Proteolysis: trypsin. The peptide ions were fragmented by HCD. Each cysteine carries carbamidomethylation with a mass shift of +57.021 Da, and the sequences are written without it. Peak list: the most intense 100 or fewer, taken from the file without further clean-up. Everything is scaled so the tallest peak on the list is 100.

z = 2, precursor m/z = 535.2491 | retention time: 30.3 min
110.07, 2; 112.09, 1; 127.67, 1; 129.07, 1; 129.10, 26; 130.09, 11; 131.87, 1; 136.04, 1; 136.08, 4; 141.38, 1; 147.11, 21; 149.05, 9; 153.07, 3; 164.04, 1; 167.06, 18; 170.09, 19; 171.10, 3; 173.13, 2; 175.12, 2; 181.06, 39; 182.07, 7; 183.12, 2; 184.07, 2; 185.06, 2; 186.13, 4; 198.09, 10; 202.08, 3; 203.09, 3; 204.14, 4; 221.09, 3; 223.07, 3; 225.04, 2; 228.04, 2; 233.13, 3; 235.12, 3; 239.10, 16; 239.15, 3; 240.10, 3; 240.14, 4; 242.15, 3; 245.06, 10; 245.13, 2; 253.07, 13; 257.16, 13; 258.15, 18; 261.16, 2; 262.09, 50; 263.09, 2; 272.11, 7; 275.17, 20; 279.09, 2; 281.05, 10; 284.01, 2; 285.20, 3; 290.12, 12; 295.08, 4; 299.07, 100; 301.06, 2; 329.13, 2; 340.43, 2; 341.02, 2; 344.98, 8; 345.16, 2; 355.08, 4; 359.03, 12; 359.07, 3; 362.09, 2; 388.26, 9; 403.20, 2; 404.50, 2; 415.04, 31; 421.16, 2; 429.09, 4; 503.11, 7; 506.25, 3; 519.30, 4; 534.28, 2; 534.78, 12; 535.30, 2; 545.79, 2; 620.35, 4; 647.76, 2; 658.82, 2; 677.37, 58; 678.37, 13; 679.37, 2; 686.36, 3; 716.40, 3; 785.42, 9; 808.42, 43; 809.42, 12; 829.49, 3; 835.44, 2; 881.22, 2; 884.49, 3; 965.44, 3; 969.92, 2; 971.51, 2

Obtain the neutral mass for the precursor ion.
It comes to 1068.484 Da, via (m/z − 1.00728) × 2.

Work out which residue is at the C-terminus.
Lysine, i.e. K.

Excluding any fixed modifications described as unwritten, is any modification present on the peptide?
Yes, report oxidation on M2.

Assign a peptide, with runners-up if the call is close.
NM[Oxidation]MGTMIQK - almost certain

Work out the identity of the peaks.
147.11 (y1) | 275.17 (y2) | 388.26 (y3) | 519.30 (y4) | 620.35 (y5) | 677.37 (y6) | 808.42 (y7) | 262.09 (b2) | 129.10 (y1-H2O) | 130.09 (y1-NH3) | 257.16 (y2-H2O) | 258.15 (y2-NH3) | 198.09 (b2-CH4SO) | 245.06 (b2-NH3) | 329.13 (b3-CH4SO) | 272.11 (MGT-H2O internal) | 290.12 (MGT internal) | 403.20 (GTMI internal) | 421.16 (MGTM internal) | 263.09 (b2 13C) | 678.37 (y6 13C) | 679.37 (y6 13C2) | 809.42 (y7 13C)

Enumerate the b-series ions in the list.
b2.

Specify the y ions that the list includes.
y1, y2, y3, y4, y5, y6 and y7.

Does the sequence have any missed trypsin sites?
None.